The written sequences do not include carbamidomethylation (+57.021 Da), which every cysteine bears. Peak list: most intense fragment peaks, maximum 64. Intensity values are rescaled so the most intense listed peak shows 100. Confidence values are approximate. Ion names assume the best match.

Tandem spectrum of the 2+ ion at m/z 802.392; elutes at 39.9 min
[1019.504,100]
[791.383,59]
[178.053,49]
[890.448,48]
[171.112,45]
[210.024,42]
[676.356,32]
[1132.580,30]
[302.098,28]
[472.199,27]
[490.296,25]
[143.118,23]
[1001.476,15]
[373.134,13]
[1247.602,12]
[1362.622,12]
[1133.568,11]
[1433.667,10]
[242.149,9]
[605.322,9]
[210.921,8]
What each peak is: {"y4+": 490.30, "y5+ +D": 605.32, "y6+ +A": 676.36, "y7+ +D": 791.38, "y8+ +V": 890.45, "y9+ +E": 1019.50, "y10+ +I": 1132.58, "y11+ +D": 1247.60, "y12+ +D": 1362.62, "y13+ +A": 1433.67, "b2+ +VA": 171.11, "b3+ +A": 242.15, "b5+ +DD": 472.20, "y9-H2O+": 1001.48, "a2+": 143.12, "int(ADD)": 302.10, "int(AADD)": 373.13}
Putative peptide: VAADDIEVDADTTIR (99%)
Mods: none
Chemical formula: C66H110N18O28
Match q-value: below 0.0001
Taxon: Amycolatopsis mediterranei
Observed mass: 1602.769 Da
Stretches of unproven order: V1-A2, T12-R15

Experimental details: Taxonomy: Amycolatopsis mediterranei S699. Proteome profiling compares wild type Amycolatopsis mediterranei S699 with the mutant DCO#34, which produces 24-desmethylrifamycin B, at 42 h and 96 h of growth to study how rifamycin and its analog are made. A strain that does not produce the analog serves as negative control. Experimental condition: material: cells. Proteolysis: trypsin. Instrument used: Q Exactive.